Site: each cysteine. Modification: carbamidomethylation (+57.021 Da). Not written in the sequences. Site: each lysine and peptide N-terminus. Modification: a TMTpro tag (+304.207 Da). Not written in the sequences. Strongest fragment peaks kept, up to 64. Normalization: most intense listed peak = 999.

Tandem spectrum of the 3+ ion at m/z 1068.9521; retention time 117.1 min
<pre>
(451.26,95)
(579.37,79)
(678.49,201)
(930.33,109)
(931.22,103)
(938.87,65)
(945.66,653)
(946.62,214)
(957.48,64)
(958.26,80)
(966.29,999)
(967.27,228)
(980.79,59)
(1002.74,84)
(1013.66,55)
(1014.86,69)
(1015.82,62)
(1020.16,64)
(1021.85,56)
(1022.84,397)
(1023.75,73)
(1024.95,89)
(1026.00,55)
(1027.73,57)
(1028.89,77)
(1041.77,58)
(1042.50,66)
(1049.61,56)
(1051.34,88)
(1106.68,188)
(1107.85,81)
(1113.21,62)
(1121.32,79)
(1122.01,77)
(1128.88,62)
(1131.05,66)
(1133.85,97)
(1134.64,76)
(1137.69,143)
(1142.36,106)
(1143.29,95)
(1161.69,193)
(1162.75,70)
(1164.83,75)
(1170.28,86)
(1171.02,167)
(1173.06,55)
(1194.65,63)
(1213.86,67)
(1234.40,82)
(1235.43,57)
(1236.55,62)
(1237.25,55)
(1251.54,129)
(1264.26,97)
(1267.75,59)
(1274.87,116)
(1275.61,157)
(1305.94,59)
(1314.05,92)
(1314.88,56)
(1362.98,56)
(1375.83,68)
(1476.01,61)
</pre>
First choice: IYVAELIQQLQQQALSEPAVVQK (confidence 99%)
Elemental formula: C133[13C]14H244N32[15N]4O42; Theoretical neutral mass: 3203.8415 Da; Precursor mass error: -2.2 ppm; Cleavages seen: 7 of 22; Protein: Large ribosomal subunit protein bL28m (MRPL28, Q13084); Location: 229-251
Ions assigned: b14++ 966.29, y6 945.66, b15++ 1022.84, y6 M+1 946.62, y3 678.49, y8 1161.69, b7 or y17++ 1106.68, y9 1274.87, b20++ 1264.26, y1 451.26, b21++ 1314.05, b18-H2O++ 1170.28, y2 579.37, y8 M+1 1162.75, b10 1476.01, b15-H2O++ 1013.66

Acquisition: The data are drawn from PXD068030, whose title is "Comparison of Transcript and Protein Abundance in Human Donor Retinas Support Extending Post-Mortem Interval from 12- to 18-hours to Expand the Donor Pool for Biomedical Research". Organism: Homo sapiens. Sample conditions: material: retina (macular punch inferior to fovea); mixed in multiplex: post-mortem interval 12 h and 18 h, 7 donors; fraction: high pH fraction 40% acetonitrile. The peptides come from proteins digested with trypsin. Acquisition: CID on Orbitrap Eclipse. MS2 resolution: low (0.5 m/z tolerance).